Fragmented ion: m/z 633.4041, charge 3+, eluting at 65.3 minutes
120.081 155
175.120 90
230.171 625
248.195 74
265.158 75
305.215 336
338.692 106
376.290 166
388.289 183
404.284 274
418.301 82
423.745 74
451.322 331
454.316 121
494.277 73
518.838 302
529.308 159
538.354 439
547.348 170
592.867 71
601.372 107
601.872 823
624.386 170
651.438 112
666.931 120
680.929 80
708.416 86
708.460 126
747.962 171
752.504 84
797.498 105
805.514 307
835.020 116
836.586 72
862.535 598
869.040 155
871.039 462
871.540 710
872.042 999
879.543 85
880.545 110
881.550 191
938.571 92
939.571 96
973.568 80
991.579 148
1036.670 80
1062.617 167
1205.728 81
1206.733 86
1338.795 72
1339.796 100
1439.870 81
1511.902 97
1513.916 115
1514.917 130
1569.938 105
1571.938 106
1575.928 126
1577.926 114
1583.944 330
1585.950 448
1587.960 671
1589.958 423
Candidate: [+304.2071]-VK[+304.2071]AEGPGLSK[+304.2071] (prob. 99%)
Modifications: a TMTpro tag on the N-terminus, a TMTpro tag on K2 and a TMTpro tag on K10
Formula: C67[13C]21H151N15[15N]6O23
Mass error: +4.5 ppm
Matched intensity: 32%
Source protein: Filamin-B (Flnb, Q80X90)
Neutral mass: 1897.190 Da
Labelled peaks:
  305.215 intact tag
  376.290 a1+
  404.284 b1+
  451.322 y1+
  454.316 b3++
  518.838 b4++
  538.354 y2+
  547.348 b5++
  624.386 b7++
  651.438 y3+
  680.929 b8++
  708.460 y4+
  747.962 y9++
  805.514 y5+
  836.586 b2+
  862.535 y6+
  973.568 y7-H2O+
  991.579 y7+
  1036.670 b4+
  1062.617 y8+

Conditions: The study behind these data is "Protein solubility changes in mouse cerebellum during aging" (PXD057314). Organism: Mus musculus. Tissue fractions separated on short gels, in-gel trypsin digestion, TMT 18-plex labelling, pooling, basic pH RP offline fractionation, then nano C18 RP LC-MS/MS (90 min) on Orbitrap Exploris 480 in data-dependent HCD mode. Sample conditions: run type: fraction series; material: cerebellum; fraction: 20. Proteins were digested with trypsin. Data were collected with HCD fragmentation on Orbitrap Exploris 480.